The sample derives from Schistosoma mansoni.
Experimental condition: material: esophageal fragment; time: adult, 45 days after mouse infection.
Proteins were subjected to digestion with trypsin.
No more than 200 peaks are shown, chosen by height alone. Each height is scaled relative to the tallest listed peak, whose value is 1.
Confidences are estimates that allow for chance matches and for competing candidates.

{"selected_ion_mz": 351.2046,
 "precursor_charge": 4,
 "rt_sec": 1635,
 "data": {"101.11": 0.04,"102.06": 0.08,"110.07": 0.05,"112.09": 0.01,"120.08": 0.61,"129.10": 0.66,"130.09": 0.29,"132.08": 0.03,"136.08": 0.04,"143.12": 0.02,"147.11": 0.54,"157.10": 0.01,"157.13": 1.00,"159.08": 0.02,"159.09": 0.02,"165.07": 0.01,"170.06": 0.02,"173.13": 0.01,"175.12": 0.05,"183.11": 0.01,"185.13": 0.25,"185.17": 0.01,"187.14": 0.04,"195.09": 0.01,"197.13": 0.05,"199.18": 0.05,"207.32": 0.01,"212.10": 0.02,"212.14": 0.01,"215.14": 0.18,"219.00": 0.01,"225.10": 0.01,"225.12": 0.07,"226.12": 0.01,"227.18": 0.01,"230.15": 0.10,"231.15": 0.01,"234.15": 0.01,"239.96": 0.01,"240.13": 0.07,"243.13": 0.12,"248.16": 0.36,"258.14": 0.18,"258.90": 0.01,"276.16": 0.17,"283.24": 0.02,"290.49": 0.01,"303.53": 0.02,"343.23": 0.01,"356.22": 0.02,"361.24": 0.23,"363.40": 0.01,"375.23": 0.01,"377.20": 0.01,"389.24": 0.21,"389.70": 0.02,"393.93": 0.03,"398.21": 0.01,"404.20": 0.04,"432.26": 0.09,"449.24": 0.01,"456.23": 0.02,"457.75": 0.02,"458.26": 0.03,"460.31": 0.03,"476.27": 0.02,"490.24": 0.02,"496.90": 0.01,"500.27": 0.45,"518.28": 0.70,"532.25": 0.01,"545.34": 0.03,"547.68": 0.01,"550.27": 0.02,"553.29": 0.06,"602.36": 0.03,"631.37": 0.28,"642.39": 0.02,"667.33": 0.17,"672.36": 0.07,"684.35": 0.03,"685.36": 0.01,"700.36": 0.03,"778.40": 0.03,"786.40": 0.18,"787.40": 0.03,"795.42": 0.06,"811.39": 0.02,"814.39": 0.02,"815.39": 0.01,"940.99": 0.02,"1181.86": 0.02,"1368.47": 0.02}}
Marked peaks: 147.11 y1, 248.16 y2, 361.24 y3, 460.31 y4, 795.42 b7, 398.21 b7++, 129.10 y1-H2O, 130.09 y1-NH3, 230.15 y2-H2O, 343.23 y3-H2O, 226.12 b2-NH3, 778.40 b7-NH3, 389.70 b7-NH3++, 101.11 a1, 456.23 internal NANR, 112.09 Imm-R-NH3, 120.08 Imm-F
Likeliest peptide: KNANRPNFVITK
Confidence: 90%
Molecular formula: C62H104N20O17 | Error: +0.3 ppm | Explained intensity: 36% | Bonds covered: 5 of 11